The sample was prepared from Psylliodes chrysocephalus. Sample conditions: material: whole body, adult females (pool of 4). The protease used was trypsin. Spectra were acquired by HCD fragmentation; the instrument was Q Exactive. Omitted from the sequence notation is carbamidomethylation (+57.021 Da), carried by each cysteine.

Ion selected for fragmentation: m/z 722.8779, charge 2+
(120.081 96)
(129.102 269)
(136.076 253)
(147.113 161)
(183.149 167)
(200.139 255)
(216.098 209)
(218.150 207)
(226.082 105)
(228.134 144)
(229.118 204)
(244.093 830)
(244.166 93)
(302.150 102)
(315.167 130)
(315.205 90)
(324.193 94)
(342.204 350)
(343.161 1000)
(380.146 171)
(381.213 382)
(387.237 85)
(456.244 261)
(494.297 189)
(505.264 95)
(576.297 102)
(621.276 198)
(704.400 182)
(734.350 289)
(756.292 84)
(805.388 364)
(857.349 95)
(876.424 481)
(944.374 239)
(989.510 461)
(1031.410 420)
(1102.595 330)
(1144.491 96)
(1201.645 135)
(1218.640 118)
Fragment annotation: b3 at 343.16, b2 at 244.09, y9 at 876.42, y10 at 989.51, y8 at 805.39, internal EVI at 342.20, y11 at 1102.60, y7 at 734.35, y1-H2O at 129.10, b4 at 456.24, a2 at 216.10, internal EV at 229.12, y1 at 147.11, a3 at 315.17, b2-H2O at 226.08, internal EVI-H2O at 324.19, y2 at 244.17
Suggested sequence: NEVILAAGTMNSPK
Match probability: 99%
Share of listed intensity explained: 59%
Backbone bonds with an ion: 8 of 13
From protein: Glucose-methanol-choline oxidoreductase N-terminal domain-containing protein (PSYICH_LOCUS11051, A0A9P0GI01)
Residues: 307-320
Taxon: Psylliodes chrysocephalus
Measured neutral mass: 1443.741 Da
Residues whose order the peaks leave open: N1-E2, G8-S12